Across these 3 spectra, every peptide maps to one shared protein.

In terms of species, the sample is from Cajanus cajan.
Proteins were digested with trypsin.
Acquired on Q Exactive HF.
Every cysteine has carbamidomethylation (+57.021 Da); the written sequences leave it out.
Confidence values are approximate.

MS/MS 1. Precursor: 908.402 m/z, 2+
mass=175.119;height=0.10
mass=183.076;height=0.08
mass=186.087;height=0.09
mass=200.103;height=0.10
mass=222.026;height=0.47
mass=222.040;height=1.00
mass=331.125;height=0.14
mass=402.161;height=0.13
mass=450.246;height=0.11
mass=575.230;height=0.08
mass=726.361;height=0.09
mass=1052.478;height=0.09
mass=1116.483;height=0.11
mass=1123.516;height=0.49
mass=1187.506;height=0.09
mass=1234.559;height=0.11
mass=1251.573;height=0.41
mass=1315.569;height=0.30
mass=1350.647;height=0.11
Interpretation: SENAVQANM[Oxidation]EFEFQR
Assignment confidence: 99%
Alternative assignments: -
Peak identities:
mass=175.119;height=0.10 y1
mass=183.076;height=0.08 n/a
mass=186.087;height=0.09 n/a
mass=200.103;height=0.10 n/a
mass=222.026;height=0.47 n/a
mass=222.040;height=1.00 n/a
mass=331.125;height=0.14 b3
mass=402.161;height=0.13 b4
mass=450.246;height=0.11 y3
mass=575.230;height=0.08 n/a
mass=726.361;height=0.09 y5
mass=1052.478;height=0.09 y8-64
mass=1116.483;height=0.11 y8
mass=1123.516;height=0.49 y9-64
mass=1187.506;height=0.09 y9
mass=1234.559;height=0.11 n/a
mass=1251.573;height=0.41 y10-64
mass=1315.569;height=0.30 y10
mass=1350.647;height=0.11 y11-64

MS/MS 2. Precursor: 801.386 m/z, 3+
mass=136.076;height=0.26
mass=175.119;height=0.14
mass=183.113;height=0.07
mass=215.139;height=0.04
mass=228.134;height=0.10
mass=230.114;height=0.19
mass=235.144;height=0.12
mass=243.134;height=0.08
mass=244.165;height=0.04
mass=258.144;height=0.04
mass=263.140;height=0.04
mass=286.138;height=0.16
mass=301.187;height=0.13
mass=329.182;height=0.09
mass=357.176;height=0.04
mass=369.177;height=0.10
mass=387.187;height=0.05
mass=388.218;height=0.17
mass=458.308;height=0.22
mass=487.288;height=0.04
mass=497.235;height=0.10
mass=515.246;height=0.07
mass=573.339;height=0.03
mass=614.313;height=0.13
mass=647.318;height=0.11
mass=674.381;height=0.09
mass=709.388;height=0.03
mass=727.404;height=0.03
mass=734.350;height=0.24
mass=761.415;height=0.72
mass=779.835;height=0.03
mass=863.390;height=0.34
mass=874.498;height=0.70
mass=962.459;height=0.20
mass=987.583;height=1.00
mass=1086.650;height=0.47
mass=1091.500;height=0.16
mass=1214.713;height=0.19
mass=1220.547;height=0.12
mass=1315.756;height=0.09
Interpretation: VYSSYLELNLEEVESCVSGPK
Assignment confidence: 99%
Alternative assignments: -
Peak identities:
mass=136.076;height=0.26 immonium Y
mass=175.119;height=0.14 n/a
mass=183.113;height=0.07 n/a
mass=215.139;height=0.04 n/a
mass=228.134;height=0.10 n/a
mass=230.114;height=0.19 n/a
mass=235.144;height=0.12 a2
mass=243.134;height=0.08 n/a
mass=244.165;height=0.04 y2
mass=258.144;height=0.04 n/a
mass=263.140;height=0.04 b2
mass=286.138;height=0.16 n/a
mass=301.187;height=0.13 y3
mass=329.182;height=0.09 n/a
mass=357.176;height=0.04 internal ELN
mass=369.177;height=0.10 n/a
mass=387.187;height=0.05 n/a
mass=388.218;height=0.17 y4
mass=458.308;height=0.22 n/a
mass=487.288;height=0.04 y5
mass=497.235;height=0.10 n/a
mass=515.246;height=0.07 n/a
mass=573.339;height=0.03 n/a
mass=614.313;height=0.13 n/a
mass=647.318;height=0.11 y6
mass=674.381;height=0.09 n/a
mass=709.388;height=0.03 n/a
mass=727.404;height=0.03 n/a
mass=734.350;height=0.24 y7
mass=761.415;height=0.72 n/a
mass=779.835;height=0.03 n/a
mass=863.390;height=0.34 y8
mass=874.498;height=0.70 n/a
mass=962.459;height=0.20 y9
mass=987.583;height=1.00 n/a
mass=1086.650;height=0.47 n/a
mass=1091.500;height=0.16 y10
mass=1214.713;height=0.19 n/a
mass=1220.547;height=0.12 y11
mass=1315.756;height=0.09 n/a
Likely also present: DGLTQVLISTDVLAR/2 at m/z 800.95, with y1 175.12, b3 286.14, b4 387.19, y4 458.31, b5 515.25, y5 573.34, b6 614.31, y6 674.38, y7 761.42, y8 874.50, y9 987.58, y10 1086.65, y11 1214.71, y12 1315.76

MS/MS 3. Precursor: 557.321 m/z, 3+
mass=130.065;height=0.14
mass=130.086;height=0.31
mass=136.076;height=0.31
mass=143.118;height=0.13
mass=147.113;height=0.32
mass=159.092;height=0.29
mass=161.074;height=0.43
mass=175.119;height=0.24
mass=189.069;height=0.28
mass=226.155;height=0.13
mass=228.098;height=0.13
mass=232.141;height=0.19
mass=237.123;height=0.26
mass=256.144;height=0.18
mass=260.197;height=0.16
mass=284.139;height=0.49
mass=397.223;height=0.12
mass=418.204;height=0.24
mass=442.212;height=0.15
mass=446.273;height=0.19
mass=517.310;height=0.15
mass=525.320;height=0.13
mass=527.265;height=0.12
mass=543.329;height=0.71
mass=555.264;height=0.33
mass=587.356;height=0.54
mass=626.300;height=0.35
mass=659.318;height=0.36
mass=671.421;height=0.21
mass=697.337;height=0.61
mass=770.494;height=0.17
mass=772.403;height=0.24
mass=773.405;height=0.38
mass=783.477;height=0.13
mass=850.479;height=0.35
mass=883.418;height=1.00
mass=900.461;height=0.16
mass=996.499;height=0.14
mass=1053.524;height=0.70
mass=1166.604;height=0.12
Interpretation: KACELGLQVKPWIK
Assignment confidence: 99%
Alternative assignments: -
Peak identities:
mass=130.065;height=0.14 n/a
mass=130.086;height=0.31 y1-17
mass=136.076;height=0.31 n/a
mass=143.118;height=0.13 n/a
mass=147.113;height=0.32 y1
mass=159.092;height=0.29 immonium W
mass=161.074;height=0.43 n/a
mass=175.119;height=0.24 n/a
mass=189.069;height=0.28 n/a
mass=226.155;height=0.13 n/a
mass=228.098;height=0.13 n/a
mass=232.141;height=0.19 n/a
mass=237.123;height=0.26 n/a
mass=256.144;height=0.18 n/a
mass=260.197;height=0.16 y2
mass=284.139;height=0.49 n/a
mass=397.223;height=0.12 internal PWI
mass=418.204;height=0.24 n/a
mass=442.212;height=0.15 n/a
mass=446.273;height=0.19 y3
mass=517.310;height=0.15 n/a
mass=525.320;height=0.13 y4-18
mass=527.265;height=0.12 n/a
mass=543.329;height=0.71 y4
mass=555.264;height=0.33 n/a
mass=587.356;height=0.54 n/a
mass=626.300;height=0.35 n/a
mass=659.318;height=0.36 b6
mass=671.421;height=0.21 y5
mass=697.337;height=0.61 n/a
mass=770.494;height=0.17 y6
mass=772.403;height=0.24 b7
mass=773.405;height=0.38 n/a
mass=783.477;height=0.13 n/a
mass=850.479;height=0.35 n/a
mass=883.418;height=1.00 n/a
mass=900.461;height=0.16 b8
mass=996.499;height=0.14 n/a
mass=1053.524;height=0.70 n/a
mass=1166.604;height=0.12 n/a

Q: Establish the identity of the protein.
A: Aconitate hydratase (KK1_012930, A0A151THX2).

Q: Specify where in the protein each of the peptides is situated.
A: SENAVQANMEFEFQR (139-153), VYSSYLELNLEEVESCVSGPK (358-378), KACELGLQVKPWIK (459-472).

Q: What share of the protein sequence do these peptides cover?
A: 6% coverage, from 50 of 900 residues.